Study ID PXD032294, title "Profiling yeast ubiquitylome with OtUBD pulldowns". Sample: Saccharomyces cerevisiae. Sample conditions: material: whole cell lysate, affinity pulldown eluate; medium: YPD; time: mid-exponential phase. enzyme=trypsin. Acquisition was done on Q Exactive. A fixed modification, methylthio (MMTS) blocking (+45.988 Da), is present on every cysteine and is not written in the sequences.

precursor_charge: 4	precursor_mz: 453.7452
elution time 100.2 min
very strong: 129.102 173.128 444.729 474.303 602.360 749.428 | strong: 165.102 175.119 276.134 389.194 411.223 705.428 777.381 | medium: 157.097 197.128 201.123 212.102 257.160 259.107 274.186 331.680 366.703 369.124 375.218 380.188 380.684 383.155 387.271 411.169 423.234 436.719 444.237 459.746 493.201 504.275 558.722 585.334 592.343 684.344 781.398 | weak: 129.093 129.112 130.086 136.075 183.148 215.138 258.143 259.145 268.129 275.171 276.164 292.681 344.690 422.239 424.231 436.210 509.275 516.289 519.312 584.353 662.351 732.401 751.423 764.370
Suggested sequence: RKHNVDAPIPNFFTR
Confidence in the match: good, 90%
Precursor mass error: -4.1 ppm
Matched intensity: 11%
Cleavages seen: 7 of 14
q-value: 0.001
Protein: Vacuolar amino acid transporter 3 (AVT3, P36062)
Precursor neutral mass: 1810.952 Da
Residues the ladder does not order: R1-A7, N11-F12
Fragment assignments:
129.112 a1
175.119 y1
276.164 y2
366.703 b6-18^2
411.223 b7^2
423.234 y3
459.746 b8^2
516.289 b9^2
684.344 y5
764.370 y6-17
781.398 y6
Looks chimeric with: GVFQSLVR/2 at m/z 453.26, with b2 157.097, y2 274.186, y3 387.271, y4 474.303, y5 602.360, y6 749.428